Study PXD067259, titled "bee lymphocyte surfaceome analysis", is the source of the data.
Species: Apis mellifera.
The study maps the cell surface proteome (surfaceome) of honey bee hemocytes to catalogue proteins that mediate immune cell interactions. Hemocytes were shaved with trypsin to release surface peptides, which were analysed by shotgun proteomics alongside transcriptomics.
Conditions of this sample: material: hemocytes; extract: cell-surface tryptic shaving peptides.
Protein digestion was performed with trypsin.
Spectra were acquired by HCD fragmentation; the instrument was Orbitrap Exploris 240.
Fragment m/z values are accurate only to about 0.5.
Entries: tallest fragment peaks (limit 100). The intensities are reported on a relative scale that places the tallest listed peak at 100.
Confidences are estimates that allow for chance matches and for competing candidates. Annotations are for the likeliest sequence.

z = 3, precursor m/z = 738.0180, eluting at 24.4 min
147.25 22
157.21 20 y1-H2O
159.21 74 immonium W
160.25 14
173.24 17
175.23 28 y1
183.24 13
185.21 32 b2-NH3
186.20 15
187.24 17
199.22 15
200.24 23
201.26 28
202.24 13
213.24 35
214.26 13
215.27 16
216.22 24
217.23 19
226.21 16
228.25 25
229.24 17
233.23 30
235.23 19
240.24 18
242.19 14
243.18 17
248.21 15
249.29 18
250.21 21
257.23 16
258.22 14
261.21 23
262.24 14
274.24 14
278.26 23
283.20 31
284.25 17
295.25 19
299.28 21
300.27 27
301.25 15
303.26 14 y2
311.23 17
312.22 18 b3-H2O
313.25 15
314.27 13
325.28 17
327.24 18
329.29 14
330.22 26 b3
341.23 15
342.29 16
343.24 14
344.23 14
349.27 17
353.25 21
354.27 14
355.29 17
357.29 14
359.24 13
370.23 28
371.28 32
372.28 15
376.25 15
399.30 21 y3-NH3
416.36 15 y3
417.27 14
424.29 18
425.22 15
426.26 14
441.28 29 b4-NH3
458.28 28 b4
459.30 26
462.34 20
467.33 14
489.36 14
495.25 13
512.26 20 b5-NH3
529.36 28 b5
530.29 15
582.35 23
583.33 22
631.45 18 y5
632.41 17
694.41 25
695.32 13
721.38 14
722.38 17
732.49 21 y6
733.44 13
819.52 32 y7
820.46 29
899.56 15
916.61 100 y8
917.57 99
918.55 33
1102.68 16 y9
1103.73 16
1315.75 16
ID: NSQQAPGQSPDWPSTSQIQR (0.99)
Mods: none
Elemental formula: C92H142N30O34
Bonds covered: 11 of 19
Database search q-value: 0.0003
Organism: Apis mellifera
Precursor neutral mass: 2211.032 Da
Order taken from the database: N1-Q3, P6-D11, S16-Q17